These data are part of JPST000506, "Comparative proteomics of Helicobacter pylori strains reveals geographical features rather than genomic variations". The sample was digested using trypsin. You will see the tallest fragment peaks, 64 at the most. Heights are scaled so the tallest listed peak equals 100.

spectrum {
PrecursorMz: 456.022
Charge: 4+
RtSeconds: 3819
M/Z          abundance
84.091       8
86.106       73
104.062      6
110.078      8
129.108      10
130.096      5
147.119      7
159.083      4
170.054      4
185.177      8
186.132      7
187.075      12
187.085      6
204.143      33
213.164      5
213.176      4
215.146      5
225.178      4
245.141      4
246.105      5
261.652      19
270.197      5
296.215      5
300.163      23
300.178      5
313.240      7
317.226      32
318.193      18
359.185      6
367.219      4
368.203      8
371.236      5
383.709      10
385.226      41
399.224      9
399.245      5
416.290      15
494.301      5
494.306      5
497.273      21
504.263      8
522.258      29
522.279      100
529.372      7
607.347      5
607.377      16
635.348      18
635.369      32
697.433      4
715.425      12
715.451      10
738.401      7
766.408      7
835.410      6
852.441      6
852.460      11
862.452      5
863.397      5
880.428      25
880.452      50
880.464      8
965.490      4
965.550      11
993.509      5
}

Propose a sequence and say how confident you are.
RLDHLMNLIGELVLGK
Confidence in the match: 90%

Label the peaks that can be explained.
- 270.197: b2
- 317.226: y3
- 318.193: b5++
- 368.203: b3-NH3
- 383.709: b6++
- 385.226: b3
- 416.290: y4
- 497.273: b8++
- 522.279: b4
- 529.372: y5
- 635.369: b5
- 697.433: y7-H2O
- 715.451: y7
- 766.408: b6
- 852.460: a7
- 862.452: b7-H2O
- 880.452: b7